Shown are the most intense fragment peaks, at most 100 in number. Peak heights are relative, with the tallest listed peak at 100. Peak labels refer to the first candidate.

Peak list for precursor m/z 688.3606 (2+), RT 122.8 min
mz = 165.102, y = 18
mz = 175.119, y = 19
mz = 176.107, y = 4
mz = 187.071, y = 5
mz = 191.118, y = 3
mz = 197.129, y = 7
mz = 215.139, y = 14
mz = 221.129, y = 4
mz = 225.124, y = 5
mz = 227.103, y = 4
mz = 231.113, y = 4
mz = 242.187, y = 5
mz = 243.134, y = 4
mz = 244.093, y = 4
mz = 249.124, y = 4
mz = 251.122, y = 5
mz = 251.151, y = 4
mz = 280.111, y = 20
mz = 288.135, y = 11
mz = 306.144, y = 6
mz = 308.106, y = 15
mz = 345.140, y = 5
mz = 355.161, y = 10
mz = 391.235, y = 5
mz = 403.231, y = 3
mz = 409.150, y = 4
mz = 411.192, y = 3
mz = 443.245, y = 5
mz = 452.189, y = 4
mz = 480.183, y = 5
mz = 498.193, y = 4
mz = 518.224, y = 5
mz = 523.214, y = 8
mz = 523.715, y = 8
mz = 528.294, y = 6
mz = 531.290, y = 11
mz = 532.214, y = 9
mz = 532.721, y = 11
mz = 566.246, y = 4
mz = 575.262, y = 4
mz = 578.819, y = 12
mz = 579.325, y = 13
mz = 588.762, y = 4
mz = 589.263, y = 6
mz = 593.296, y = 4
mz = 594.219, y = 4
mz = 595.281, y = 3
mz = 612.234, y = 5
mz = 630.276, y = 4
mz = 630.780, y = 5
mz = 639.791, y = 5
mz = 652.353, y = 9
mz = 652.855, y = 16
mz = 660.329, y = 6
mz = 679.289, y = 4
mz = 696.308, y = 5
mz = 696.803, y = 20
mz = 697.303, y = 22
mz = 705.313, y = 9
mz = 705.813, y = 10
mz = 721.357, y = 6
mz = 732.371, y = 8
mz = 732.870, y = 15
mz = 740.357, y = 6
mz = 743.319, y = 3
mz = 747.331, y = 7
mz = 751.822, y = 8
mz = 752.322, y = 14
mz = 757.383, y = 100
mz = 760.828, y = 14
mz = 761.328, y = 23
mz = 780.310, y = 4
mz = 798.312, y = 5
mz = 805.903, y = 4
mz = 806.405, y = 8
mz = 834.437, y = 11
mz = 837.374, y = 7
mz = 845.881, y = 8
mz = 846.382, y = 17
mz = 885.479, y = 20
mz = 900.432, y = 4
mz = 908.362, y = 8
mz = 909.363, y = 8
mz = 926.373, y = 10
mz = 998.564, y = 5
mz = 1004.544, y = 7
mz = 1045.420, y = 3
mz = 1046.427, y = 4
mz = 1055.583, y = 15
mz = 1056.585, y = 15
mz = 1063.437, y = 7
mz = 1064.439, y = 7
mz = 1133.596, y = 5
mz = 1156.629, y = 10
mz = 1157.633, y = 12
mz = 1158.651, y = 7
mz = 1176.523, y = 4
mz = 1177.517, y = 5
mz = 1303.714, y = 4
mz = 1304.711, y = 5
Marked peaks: {"y5": 593.296, "y6": 721.357, "y7": 834.437, "y9": 1004.544, "y10": 1133.596, "b2": 243.134, "y2-H2O": 242.187, "b2-H2O": 225.124, "b4-H2O": 411.192, "a2": 215.139}
Sequence: ELEGLLQDMSIK
P(correct): 90%
Modified residues: none
Chemical formula: C59H102N14O21S
Monoisotopic mass: 1374.7065 Da
Explained intensity: 7%
Protein: MIA SH3 domain ER export factor 3 (Mia3, A0ABK0LMS4)
Location: 935-946
Organism: Rattus norvegicus
Order not fixed by the main ion series: E1-L2, G4-L5, D8-K12

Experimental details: The sample material stems from Rattus norvegicus. Conditions of this sample: strain: Sprague-Dawley; material: liver; treatment: disulfiram; dose: 100 mg/kg body weight; medium: standard diet; time: 12 weeks. The protease here was trypsin. Fragmentation by HCD; spectra measured on Q Exactive.